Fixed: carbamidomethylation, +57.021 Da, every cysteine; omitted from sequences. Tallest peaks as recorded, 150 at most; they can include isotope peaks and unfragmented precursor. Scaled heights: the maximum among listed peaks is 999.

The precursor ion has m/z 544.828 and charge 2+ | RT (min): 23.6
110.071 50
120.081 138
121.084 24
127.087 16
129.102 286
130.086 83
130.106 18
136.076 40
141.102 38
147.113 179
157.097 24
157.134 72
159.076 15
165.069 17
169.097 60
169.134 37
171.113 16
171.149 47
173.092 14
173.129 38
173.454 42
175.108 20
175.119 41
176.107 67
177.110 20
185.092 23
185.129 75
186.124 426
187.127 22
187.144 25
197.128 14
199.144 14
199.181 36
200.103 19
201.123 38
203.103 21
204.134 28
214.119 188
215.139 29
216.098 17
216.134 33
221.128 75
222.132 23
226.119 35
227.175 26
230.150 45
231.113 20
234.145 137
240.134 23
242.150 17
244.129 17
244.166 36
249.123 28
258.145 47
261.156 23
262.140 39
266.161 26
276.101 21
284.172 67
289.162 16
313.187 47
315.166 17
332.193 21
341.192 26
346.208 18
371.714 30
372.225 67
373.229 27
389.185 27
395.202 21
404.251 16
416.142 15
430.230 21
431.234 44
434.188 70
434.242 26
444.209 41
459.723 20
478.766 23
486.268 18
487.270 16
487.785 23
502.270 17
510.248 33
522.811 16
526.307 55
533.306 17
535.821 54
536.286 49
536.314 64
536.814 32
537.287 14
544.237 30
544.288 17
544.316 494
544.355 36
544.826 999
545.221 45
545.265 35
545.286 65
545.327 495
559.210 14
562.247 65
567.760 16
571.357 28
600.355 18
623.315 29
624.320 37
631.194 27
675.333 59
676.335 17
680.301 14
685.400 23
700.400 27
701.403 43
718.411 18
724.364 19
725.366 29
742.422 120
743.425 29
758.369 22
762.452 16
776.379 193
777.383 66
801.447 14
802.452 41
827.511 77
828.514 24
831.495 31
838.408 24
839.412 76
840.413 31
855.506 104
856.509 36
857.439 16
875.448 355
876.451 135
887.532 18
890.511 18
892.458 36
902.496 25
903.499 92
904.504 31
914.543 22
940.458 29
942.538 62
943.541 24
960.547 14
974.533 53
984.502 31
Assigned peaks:
ion	m/z
y1 +K	147.113
y2 +S	234.145
y4 +GL	404.251
y7 +TVN	718.411
y8 +I	831.495
b5	571.357
b6 +N	685.400
b7 +G	742.422
b7²⁺	371.714
b8 +L	855.506
b9 +S	942.538
y1-H2O	129.102
y1-NH3	130.086
y2-H2O	216.134
y7-H2O	700.400
a8	827.511
a9	914.543
precursor-H2O²⁺	535.821
precursor-NH3²⁺	536.314
precursor²⁺	544.826
y1-H2O M+1	130.106
precursor-NH3²⁺ M+1	536.814
b7 M+1	743.425
a8 M+1	828.514
b8 M+1	856.509
b9 M+1	943.541
Possible sequences:
  RTITVNGLSK (secure, 99%)
PTMs: none; Formula: C46H85N15O15; Share of listed intensity explained: 29%; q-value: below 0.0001; Neutral mass: 1087.641 Da; Stretches of unproven order: R1-T2, T4-V5
Another precursor seems to contribute: NVVTIQGDDK (2+, m/z 544.78): b2 214.119, y2 262.140, b3 313.187, y4 434.188, y5 562.247, y6 675.333, y7 776.379, y8 875.448

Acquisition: The study's record names Sulfurospirillum multivorans and Sulfurospirillum cavolei NBRC 109482. Recorded for this sample: material: cells; extract: crude extract, short SDS gel cleanup. Protein digestion was performed with trypsin. Fragmentation: HCD; instrument: Orbitrap Fusion.